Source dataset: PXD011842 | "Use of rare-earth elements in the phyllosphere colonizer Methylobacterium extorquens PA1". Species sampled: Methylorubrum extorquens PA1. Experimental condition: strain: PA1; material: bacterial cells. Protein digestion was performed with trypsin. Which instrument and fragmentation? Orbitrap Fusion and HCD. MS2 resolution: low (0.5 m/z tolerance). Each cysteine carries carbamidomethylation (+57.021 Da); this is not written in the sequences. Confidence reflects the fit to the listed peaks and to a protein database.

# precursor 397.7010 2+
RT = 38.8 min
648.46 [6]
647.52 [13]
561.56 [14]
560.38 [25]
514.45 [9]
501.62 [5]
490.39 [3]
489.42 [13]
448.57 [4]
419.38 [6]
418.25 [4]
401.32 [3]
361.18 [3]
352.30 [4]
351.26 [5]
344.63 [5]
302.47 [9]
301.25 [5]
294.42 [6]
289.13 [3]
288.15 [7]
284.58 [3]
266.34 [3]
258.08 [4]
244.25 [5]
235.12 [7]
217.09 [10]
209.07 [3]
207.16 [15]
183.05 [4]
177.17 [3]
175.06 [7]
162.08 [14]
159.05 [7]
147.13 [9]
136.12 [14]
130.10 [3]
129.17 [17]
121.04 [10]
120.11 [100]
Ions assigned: 175.06 (y1); 361.18 (y2); 418.25 (y3); 489.42 (y4); 560.38 (y5); 647.52 (y6); 235.12 (b2); 401.32 (y3-NH3); 217.09 (b2-H2O); 288.15 (b3-H2O); 207.16 (a2); 159.05 (imm. W); 490.39 (y4 M+1); 648.46 (y6 M+1)
Possible peptides: {"FSAAGWR": 0.99}
Modified residues: none | Precursor mass error: +0.4 ppm | Explained intensity: 32% | Cleavages seen: 6 of 6 | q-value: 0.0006